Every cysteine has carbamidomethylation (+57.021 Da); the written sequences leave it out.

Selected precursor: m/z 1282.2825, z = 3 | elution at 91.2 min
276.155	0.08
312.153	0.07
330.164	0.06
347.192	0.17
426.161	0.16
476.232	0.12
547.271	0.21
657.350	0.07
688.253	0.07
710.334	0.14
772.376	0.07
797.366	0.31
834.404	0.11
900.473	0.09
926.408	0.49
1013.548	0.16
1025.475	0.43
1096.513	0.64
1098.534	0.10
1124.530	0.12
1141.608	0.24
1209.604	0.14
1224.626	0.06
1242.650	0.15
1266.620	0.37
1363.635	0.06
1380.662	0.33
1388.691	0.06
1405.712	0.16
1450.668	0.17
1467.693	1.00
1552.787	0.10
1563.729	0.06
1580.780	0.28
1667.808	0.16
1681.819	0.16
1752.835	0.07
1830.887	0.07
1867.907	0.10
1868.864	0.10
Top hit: IESVEVDKLQTYFDYFDATISNGLAVESYAEAEK, 99%
Molecular formula: C173H258N38O61
Calculated monoisotopic mass: 3843.8255 Da
Error: +0.1 ppm
Intensity explained: 93%
Bonds covered: 27 of 33
Order not fixed by the main ion series: I1-S3, V4-V6, D17-A18, E33-K34
Peak assignments: 276.155 (y2); 347.192 (y3); 476.232 (y4); 547.271 (y5); 710.334 (y6); 797.366 (y7); 926.408 (y8); 1025.475 (y9); 1096.513 (y10); 1209.604 (y11); 1266.620 (y12); 1380.662 (y13); 1467.693 (y14); 1580.780 (y15); 1681.819 (y16); 1867.907 (y18); 330.164 (b3); 657.350 (b6); 772.376 (b7); 900.473 (b8); 1013.548 (b9); 1141.608 (b10); 1242.650 (b11); 1405.712 (b12); 1552.787 (b13); 1667.808 (b14); 834.404 (b14++); 1830.887 (b15); 1363.635 (y13-NH3); 1450.668 (y14-NH3); 1563.729 (y15-NH3); 312.153 (b3-H2O); 1388.691 (b12-NH3); 1124.530 (b19-NH3++)

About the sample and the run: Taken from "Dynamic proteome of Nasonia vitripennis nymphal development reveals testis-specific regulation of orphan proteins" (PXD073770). The biological source of the sample is Nasonia vitripennis. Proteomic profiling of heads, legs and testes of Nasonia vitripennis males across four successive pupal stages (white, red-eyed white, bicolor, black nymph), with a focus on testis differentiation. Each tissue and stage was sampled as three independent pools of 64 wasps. Digested with trypsin. Recorded on Q Exactive HF.